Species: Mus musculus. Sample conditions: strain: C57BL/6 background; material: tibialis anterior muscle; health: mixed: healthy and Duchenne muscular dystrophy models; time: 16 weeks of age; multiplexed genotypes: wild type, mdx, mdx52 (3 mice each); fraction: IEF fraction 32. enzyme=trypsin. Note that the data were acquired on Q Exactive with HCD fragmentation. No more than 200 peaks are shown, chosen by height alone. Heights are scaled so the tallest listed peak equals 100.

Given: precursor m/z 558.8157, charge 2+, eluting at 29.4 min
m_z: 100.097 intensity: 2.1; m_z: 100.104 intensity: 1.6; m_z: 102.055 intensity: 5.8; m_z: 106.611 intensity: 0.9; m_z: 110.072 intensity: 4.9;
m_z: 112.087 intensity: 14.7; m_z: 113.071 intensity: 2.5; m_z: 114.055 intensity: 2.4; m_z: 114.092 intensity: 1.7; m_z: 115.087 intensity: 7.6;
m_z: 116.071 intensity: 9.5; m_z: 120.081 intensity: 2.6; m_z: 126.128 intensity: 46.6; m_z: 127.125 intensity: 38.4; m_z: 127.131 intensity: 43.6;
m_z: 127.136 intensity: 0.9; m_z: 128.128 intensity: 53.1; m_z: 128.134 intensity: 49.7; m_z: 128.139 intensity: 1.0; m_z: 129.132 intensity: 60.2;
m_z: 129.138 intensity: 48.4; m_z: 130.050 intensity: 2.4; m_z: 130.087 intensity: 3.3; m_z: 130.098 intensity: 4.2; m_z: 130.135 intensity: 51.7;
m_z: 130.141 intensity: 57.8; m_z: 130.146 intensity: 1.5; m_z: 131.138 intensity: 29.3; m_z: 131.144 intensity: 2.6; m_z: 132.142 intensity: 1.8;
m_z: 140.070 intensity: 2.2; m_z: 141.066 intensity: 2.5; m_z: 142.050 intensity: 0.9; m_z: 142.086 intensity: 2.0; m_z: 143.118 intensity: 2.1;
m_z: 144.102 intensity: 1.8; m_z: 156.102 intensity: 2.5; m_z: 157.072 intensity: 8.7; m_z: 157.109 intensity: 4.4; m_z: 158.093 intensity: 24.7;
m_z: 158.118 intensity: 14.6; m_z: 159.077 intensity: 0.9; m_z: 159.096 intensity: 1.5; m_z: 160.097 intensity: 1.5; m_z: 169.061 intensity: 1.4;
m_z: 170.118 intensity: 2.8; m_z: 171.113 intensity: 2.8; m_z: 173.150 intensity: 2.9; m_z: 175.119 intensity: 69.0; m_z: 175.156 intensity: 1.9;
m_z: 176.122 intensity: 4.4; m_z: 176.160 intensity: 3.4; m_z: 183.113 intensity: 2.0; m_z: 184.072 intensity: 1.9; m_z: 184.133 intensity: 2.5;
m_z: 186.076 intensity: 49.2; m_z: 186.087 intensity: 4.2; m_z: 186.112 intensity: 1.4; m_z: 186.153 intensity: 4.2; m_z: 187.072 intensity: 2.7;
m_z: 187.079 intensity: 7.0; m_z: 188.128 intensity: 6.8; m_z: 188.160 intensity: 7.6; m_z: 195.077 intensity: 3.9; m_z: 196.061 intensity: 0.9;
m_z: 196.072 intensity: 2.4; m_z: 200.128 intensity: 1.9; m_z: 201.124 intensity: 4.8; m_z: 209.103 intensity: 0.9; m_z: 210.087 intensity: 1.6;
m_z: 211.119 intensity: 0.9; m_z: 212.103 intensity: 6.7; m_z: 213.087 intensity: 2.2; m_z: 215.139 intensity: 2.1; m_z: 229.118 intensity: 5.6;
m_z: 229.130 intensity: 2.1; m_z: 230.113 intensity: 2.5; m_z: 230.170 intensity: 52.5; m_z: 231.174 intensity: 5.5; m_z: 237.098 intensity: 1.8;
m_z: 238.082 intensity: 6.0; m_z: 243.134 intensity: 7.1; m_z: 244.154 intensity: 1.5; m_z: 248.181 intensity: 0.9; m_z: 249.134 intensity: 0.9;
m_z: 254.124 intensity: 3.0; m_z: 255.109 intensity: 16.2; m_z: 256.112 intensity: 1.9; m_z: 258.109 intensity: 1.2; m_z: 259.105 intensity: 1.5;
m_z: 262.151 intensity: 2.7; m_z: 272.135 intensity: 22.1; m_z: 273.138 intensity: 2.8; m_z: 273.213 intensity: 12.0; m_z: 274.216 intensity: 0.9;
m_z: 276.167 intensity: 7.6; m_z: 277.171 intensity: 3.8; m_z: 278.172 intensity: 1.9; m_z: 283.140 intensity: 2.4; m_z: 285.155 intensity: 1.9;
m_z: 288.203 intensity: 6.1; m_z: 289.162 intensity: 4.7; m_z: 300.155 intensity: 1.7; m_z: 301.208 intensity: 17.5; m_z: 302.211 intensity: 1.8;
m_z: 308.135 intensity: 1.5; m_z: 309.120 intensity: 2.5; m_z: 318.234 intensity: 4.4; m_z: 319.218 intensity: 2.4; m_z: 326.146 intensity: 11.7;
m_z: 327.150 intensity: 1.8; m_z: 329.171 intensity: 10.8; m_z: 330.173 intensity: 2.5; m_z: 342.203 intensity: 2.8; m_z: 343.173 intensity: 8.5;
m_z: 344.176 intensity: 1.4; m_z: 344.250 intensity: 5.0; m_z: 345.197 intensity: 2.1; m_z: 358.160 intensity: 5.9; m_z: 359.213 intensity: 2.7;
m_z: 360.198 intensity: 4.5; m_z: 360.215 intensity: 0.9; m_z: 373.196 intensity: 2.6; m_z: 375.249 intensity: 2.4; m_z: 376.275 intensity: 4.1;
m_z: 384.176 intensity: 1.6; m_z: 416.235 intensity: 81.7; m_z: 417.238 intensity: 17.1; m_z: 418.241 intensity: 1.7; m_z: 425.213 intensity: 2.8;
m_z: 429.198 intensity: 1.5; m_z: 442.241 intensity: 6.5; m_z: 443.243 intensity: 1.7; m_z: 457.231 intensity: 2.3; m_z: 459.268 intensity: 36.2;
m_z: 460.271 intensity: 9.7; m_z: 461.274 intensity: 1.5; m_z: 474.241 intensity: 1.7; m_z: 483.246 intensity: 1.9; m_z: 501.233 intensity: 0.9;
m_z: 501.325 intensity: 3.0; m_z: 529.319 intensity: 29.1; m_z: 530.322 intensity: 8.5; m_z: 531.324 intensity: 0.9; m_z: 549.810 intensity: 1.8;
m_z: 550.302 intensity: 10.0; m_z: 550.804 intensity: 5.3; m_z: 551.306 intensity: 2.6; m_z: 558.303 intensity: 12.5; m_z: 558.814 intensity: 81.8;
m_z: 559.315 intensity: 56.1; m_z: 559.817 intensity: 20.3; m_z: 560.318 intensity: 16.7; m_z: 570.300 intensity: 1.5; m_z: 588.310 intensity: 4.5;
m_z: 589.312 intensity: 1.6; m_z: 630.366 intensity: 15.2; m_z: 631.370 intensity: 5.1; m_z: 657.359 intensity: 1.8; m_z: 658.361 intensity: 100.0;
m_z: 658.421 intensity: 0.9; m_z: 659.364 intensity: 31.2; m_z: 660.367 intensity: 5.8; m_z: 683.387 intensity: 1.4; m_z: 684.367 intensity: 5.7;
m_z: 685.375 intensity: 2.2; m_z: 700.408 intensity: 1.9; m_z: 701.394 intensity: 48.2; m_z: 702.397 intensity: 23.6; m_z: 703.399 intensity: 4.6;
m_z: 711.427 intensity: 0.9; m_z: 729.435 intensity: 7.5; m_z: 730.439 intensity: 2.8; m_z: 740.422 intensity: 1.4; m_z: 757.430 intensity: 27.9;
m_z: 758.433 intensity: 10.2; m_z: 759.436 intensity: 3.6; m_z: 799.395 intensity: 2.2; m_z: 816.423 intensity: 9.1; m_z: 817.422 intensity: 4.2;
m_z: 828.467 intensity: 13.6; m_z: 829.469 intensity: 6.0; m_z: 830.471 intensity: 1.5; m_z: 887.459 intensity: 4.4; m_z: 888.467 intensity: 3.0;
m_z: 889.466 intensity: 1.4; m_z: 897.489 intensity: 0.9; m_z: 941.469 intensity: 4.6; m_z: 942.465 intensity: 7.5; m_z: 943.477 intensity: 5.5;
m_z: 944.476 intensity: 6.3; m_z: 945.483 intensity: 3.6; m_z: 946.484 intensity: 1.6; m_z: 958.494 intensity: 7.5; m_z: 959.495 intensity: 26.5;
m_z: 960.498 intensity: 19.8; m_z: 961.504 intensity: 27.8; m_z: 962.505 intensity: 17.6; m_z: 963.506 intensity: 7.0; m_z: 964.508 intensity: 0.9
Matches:
- [+229.1629]-ADLEVANR (prob. 99%)
Mods: a TMT 6/10/11-plex tag on the N-terminus; Formula: C44[13C]4H82N13[15N]O16; Explained intensity: 75%; Bonds covered: 7 of 7; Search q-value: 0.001; Precursor neutral mass: 1115.617 Da; Order not shown by the fragments: none
Identified fragments:
- 102.055: immonium E
- 112.087: immonium R-NH3
- 126.128: reporter ion
- 127.125: reporter ion
- 127.131: reporter ion
- 127.136: reporter ion
- 128.128: reporter ion
- 128.134: reporter ion
- 128.139: reporter ion
- 129.132: reporter ion
- 129.138: reporter ion
- 130.135: reporter ion
- 130.141: reporter ion
- 130.146: reporter ion
- 131.138: reporter ion
- 131.144: reporter ion
- 132.142: reporter ion iso1
- 143.118: internal VA-CO
- 157.109: y1-H2O
- 158.093: y1-NH3
- 159.096: y1-NH3 iso1
- 171.113: internal VA
- 175.119: y1
- 176.122: y1 iso1
- 186.087: internal AN
- 201.124: internal DL-CO
- 215.139: internal LE-CO
- 229.118: internal DL
- 230.170: tag ion
- 231.174: tag ion iso1
- 243.134: internal LE
- 272.135: y2-NH3
- 273.138: y2-NH3 iso1
- 273.213: a1
- 274.216: a1 iso1
- 285.155: internal VAN
- 289.162: y2
- 300.155: internal EVA
- 301.208: b1
- 302.211: b1 iso1
- 342.203: internal LEV
- 343.173: y3-NH3
- 344.176: y3-NH3 iso1
- 358.160: internal DLE
- 360.198: y3
- 416.235: b2
- 417.238: b2 iso1
- 418.241: b2 iso2
- 442.241: y4-NH3
- 443.243: y4-NH3 iso1
- 457.231: internal DLEV
- 459.268: y4
- 460.271: y4 iso1
- 461.274: y4 iso2
- 501.325: a3
- 529.319: b3
- 530.322: b3 iso1
- 531.324: b3 iso2
- 549.810: p-H2O^2
- 550.302: p-NH3^2
- 550.804: p-NH3^2 iso1
- 551.306: p-NH3^2 iso2
- 558.814: p^2
- 559.315: p^2 iso1
- 559.817: p^2 iso2
- 560.318: p^2 iso3
- 570.300: y5-H2O
- 588.310: y5
- 589.312: y5 iso1
- 630.366: a4
- 631.370: a4 iso1
- 658.361: b4
- 659.364: b4 iso1
- 660.367: b4 iso2
- 683.387: y6-H2O
- 684.367: y6-NH3
- 685.375: y6-NH3 iso1
- 701.394: y6
- 702.397: y6 iso1
- 703.399: y6 iso2
- 729.435: a5
- 730.439: a5 iso1
- 757.430: b5
- 758.433: b5 iso1
- 759.436: b5 iso2
- 799.395: y7-NH3
- 816.423: y7
- 817.422: y7 iso1
- 828.467: b6
- 829.469: b6 iso1
- 830.471: b6 iso2